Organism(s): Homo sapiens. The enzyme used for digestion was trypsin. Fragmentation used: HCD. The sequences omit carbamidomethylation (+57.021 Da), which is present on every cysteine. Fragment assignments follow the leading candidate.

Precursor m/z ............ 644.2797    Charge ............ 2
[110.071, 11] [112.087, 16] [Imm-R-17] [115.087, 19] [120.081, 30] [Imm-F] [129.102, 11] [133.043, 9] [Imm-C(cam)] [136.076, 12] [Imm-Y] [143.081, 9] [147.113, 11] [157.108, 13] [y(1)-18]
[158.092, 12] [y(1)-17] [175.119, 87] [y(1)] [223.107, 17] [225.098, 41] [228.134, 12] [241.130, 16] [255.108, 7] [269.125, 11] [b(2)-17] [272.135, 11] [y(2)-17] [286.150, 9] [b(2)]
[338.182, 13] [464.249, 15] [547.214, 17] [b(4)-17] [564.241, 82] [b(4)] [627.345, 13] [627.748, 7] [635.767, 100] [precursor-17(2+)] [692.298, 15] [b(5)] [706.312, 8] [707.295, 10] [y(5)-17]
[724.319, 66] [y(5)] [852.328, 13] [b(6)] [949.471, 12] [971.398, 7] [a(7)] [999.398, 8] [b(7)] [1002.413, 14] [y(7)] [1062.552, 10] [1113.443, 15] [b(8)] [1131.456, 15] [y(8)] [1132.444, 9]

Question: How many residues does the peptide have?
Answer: 9 residues in total.

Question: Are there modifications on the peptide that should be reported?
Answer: No, none.

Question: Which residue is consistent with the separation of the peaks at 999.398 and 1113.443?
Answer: The difference is 114.045, which corresponds to asparagine (N), residue mass 114.043.

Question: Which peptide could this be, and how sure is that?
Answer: REYDQCFNR (confidence 99%)

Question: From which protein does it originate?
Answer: TP53-regulated inhibitor of apoptosis 1 (TRIAP1, O43715), residues 13 to 21.

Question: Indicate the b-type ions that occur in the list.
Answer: b2, b4, b5, b6, b7 and b8.

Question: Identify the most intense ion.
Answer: That's precursor-17(2+) at m/z 635.767, in other words the whole peptide after loss of ammonia.

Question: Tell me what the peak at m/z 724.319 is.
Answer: The signal at m/z 724.319 is annotated y(5): the last 5 residues (QCFNR), charge 1+.